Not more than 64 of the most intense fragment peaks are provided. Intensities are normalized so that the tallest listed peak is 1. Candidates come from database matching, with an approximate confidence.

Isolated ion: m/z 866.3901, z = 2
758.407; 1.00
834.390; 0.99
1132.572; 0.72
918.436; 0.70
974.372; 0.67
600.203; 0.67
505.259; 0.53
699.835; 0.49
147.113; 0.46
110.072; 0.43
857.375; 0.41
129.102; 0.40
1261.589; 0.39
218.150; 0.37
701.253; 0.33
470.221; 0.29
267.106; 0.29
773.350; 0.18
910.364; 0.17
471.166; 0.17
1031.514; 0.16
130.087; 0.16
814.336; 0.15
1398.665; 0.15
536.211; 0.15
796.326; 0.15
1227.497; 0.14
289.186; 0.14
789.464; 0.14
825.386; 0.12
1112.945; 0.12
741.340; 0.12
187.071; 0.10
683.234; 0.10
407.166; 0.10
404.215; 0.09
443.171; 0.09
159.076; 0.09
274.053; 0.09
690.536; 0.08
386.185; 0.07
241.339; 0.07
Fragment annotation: imm H 110.072, y1-H2O 129.102, y1-NH3 130.087, y1 147.113, a2 159.076, b2 187.071, y2 218.150, HE internal 267.106, y3 289.186, y4 404.215, b4-CH4SO 407.166, a4 443.171, PGVTD internal 470.221, b4 471.166, y5 505.259, b9++ 536.211, b5 600.203, b6-H2O 683.234, y13++ 699.835, b6 701.253, y8 758.407, y14++ 773.350, b7-H2O 796.326, b7 814.336, p-CH4SO++ 834.390, p-H2O++ 857.375, b8-CH4SO 910.364, y9 918.436, b8 974.372, y10 1031.514, y11 1132.572, b11 1227.497, y12 1261.589, y13 1398.665
Ranked matches:
1. DAM(ox)HETLC(cam)PGVTDAAK	near certain, 99%
Matched intensity: 93%; Backbone bonds with an ion: 13 of 15; Protein: Collagen alpha-3(VI) chain (COL6A3, P12111); Residues: 1818-1833; Organism: Homo sapiens; Observed mass: 1730.766 Da; Residues the ladder does not order: D1-A2, G10-V11

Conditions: The sample is from Homo sapiens. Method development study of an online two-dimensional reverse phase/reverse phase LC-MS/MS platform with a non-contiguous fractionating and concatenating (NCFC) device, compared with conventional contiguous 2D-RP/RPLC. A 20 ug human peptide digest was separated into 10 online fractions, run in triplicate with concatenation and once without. Recorded for this sample: fraction: 06. Fragmentation method: HCD.